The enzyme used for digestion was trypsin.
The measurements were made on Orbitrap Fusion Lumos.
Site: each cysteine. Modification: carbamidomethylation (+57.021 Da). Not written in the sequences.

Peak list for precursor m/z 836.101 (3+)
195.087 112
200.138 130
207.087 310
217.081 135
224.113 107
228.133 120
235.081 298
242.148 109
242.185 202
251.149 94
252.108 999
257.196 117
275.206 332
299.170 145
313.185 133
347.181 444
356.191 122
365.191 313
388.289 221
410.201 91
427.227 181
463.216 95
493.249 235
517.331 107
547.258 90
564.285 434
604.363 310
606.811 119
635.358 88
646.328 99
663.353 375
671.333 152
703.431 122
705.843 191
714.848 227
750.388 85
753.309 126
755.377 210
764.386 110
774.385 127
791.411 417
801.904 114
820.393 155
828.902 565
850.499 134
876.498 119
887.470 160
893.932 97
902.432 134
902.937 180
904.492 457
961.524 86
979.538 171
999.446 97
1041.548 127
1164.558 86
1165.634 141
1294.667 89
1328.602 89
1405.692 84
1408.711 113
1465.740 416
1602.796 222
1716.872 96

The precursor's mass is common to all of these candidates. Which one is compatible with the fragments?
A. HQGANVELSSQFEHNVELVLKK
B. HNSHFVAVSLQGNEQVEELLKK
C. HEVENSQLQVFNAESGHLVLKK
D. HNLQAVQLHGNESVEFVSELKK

The answer is D.

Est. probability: 99%
Identified fragments: 195.087 (internal-HG); 200.138 (internal-NL-CO); 217.081 (internal-ES); 224.113 (a_2); 228.133 (internal-NL); 235.081 (b_2-NH3); 242.148 (internal-LQ); 242.185 (internal-LK); 251.149 (internal-LH); 252.108 (b_2); 257.196 (y_2-H2O); 275.206 (y_2); 299.170 (internal-QAV); 313.185 (internal-LQA); 347.181 (b_3-H2O); 356.191 (internal-NLQ); 365.191 (b_3); 388.289 (y_3); 427.227 (internal-NLQA); 463.216 (internal-SVEF); 493.249 (b_4); 517.331 (y_4); 547.258 (b_5-NH3); 564.285 (b_5); 604.363 (y_5); 606.811 (b_11++); 635.358 (a_6); 646.328 (b_6-NH3); 663.353 (b_6); 671.333 (b_12++); 703.431 (y_6); 705.843 (b_13-H2O++); 714.848 (b_13++); 755.377 (b_14-H2O++); 764.386 (b_14++); 774.385 (b_7-NH3); 791.411 (b_7); 801.904 (y_14++); 820.393 (b_15-NH3++); 828.902 (b_15++); 850.499 (y_7); 876.498 (a_8); 887.470 (b_8-NH3); 893.932 (b_16-NH3++); 902.432 (b_16++); 902.937 (b_16++ isotope); 904.492 (b_8); 961.524 (y_8-H2O); 979.538 (y_8); 1041.548 (b_9); 1165.634 (y_10); 1408.711 (y_12); 1465.740 (y_13); 1602.796 (y_14)